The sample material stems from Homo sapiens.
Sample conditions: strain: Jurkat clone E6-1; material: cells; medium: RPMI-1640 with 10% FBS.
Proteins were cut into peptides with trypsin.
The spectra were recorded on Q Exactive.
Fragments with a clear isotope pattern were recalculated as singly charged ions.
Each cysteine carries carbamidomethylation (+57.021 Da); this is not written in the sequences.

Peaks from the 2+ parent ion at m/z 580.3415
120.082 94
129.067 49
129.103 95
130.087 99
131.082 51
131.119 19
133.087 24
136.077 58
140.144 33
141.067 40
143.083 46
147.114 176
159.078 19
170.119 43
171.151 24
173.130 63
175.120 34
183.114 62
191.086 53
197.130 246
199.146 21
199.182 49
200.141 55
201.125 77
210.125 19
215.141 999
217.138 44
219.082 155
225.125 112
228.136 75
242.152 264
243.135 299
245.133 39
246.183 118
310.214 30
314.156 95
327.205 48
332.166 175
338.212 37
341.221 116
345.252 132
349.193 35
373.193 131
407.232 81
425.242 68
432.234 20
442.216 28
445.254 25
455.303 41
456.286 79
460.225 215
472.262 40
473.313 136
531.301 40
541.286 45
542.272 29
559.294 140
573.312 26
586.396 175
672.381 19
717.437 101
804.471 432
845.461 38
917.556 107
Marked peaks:
* 147.11 = y1
* 246.18 = y2
* 345.25 = y3
* 473.31 = y4
* 586.40 = y5
* 717.44 = y6
* 804.47 = y7
* 917.56 = y8
* 243.14 = b2
* 129.10 = y1-H2O
* 130.09 = y1-NH3
* 455.30 = y4-H2O
* 456.29 = y4-NH3
* 225.13 = b2-H2O
* 338.21 = b3-H2O
* 425.24 = b4-H2O
* 215.14 = a2
* 171.15 = internal VV-CO
* 173.13 = internal IS-CO
* 183.11 = internal IS-H2O
* 191.09 = internal SM-CO
* 199.15 = internal VV
* 200.14 = internal QV-CO
* 201.13 = internal IS
* 217.14 = internal MI-CO
* 219.08 = internal SM
* 228.14 = internal QV
* 242.15 = internal IQ
* 245.13 = internal MI
* 314.16 = internal ISM-H2O
* 327.21 = internal QVV
* 332.17 = internal ISM
* 341.22 = internal IQV
* 373.19 = internal MIQ
* 445.25 = internal LISM
* 460.23 = internal SMIQ
* 472.26 = internal MIQV
Putative peptide: ELISMIQVVK
Match confidence: 0.99
Alternative assignments: n/a
Precursor error: +0.2 ppm
Explained intensity: 79%
Protein: Receptor-type tyrosine-protein phosphatase C (PTPRC, P08575)
Residues: 1136-1145
Organism: Homo sapiens
Measured neutral mass: 1158.668 Da
Stretches of unproven order: E1-L2